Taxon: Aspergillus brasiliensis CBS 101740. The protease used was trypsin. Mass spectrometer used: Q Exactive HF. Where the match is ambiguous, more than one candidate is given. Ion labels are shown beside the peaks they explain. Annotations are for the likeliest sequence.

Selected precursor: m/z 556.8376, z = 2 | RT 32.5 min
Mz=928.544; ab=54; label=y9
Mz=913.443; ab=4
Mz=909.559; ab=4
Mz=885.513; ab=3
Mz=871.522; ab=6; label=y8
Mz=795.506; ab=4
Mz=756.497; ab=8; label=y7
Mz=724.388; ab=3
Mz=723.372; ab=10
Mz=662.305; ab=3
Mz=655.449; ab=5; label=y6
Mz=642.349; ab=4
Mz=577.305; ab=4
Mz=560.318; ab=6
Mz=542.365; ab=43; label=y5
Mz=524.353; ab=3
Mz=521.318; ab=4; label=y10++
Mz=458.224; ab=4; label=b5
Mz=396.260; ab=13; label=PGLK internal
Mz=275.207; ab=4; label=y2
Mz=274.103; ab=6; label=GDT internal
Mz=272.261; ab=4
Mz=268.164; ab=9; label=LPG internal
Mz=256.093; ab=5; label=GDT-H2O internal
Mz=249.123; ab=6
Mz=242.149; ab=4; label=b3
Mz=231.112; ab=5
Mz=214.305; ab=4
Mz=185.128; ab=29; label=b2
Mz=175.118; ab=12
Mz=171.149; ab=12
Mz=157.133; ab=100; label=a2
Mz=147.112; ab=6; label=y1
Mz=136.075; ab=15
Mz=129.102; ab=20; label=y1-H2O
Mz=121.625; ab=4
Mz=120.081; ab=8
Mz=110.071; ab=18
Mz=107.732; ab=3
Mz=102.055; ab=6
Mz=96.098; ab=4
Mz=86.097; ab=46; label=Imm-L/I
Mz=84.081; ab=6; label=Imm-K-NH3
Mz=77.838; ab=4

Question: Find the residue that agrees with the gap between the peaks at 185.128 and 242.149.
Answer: It works out to 57.021, which fits glycine (G) (residue mass 57.021).

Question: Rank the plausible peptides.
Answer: AIGDTLPGLKK [0.99]

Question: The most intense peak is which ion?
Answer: mz=157.133; ion=a2; description=the first 2 residues (AI), charge 1+, minus CO

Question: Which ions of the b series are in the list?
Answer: b2, b3 and b5.

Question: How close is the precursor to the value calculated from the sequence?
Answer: By calculation the m/z is 556.8373, which means an error of +0.5 ppm.